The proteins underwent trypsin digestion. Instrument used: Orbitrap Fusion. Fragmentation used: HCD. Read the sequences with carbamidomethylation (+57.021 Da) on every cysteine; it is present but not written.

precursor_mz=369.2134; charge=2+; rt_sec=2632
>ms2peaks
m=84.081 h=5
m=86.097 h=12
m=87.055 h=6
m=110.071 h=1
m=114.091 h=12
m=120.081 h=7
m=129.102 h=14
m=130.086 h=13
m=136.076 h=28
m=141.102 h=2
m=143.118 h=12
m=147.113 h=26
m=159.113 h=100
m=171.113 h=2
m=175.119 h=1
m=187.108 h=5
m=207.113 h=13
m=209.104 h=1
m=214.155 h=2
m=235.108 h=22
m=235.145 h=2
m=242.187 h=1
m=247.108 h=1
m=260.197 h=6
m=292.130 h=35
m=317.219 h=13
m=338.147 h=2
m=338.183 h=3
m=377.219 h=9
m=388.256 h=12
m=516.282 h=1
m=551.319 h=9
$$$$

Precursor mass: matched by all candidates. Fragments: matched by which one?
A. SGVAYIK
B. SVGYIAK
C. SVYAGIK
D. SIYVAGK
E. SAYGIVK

C. Ion matches (b and y): 2 for A, 3 for B, 6 for C, 1 for D and 1 for E.

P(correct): 99%
Annotated peaks:
ion	m/z
y1	147.113
y2	260.197
y3	317.219
y4	388.256
y5	551.319
b2	187.108
y1-H2O	129.102
y1-NH3	130.086
y2-H2O	242.187
a2	159.113
int. GI-CO	143.118
int. GI	171.113
int. YA-CO	207.113
int. YA	235.108
int. YAG	292.130
immonium K-NH3	84.081
immonium L/I	86.097
immonium Y	136.076